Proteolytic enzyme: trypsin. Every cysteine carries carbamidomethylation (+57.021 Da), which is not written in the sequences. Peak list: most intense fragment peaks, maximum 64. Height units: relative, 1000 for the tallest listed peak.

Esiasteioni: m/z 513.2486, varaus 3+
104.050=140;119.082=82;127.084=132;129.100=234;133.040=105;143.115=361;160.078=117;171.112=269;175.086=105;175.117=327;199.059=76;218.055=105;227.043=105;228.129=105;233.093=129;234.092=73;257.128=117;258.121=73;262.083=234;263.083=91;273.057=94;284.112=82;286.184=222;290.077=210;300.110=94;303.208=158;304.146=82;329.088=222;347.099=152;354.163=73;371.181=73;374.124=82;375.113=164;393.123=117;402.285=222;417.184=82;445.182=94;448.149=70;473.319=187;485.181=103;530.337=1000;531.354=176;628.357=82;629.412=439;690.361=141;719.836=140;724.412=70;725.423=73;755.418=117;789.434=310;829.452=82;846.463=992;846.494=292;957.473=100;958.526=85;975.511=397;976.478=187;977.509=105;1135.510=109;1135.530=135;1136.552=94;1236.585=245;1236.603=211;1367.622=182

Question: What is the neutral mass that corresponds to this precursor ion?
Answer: (m/z − 1.00728) × 3 = 1536.724 Da.

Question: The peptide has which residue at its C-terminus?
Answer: The residue is arginine (R).

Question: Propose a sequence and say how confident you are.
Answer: VAMTCEGCVGAVKR (99%)

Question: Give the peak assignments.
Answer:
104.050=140 [none];119.082=82 [none];127.084=132 [none];129.100=234 [none];133.040=105 [none];143.115=361 [a2];160.078=117 [none];171.112=269 [b2];175.086=105 [none];175.117=327 [y1];199.059=76 [none];218.055=105 [none];227.043=105 [none];228.129=105 [none];233.093=129 [int MT];234.092=73 [int TC-CO];257.128=117 [none];258.121=73 [none];262.083=234 [int TC];263.083=91 [none];273.057=94 [none];284.112=82 [none];286.184=222 [y2-NH3];290.077=210 [none];300.110=94 [none];303.208=158 [y2];304.146=82 [none];329.088=222 [int CEG-H2O];347.099=152 [int CEG];354.163=73 [none];371.181=73 [none];374.124=82 [none];375.113=164 [int MTC-H2O];393.123=117 [int MTC];402.285=222 [y3];417.184=82 [none];445.182=94 [none];448.149=70 [int TCEG];473.319=187 [y4];485.181=103 [none];530.337=1000 [y5];531.354=176 [none];628.357=82 [none];629.412=439 [y6];690.361=141 [none];719.836=140 [y13++];724.412=70 [none];725.423=73 [none];755.418=117 [none];789.434=310 [y7];829.452=82 [none];846.463=992 [y8];846.494=292 [none];957.473=100 [none];958.526=85 [none];975.511=397 [y9];976.478=187 [none];977.509=105 [none];1135.510=109 [none];1135.530=135 [y10];1136.552=94 [none];1236.585=245 [y11];1236.603=211 [none];1367.622=182 [y12]

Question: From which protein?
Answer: Copper transport protein ATX1 (ATX1, Q94BT9), residues 9 to 22.

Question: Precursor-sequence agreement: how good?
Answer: m/z calculated: 513.2476. Resulting error: +1.9 ppm.

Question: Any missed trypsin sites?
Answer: 1 altogether: after K13.

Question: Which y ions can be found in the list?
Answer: y1, y2, y3, y4, y5, y6, y7, y8, y9, y10, y11, y12 and y13.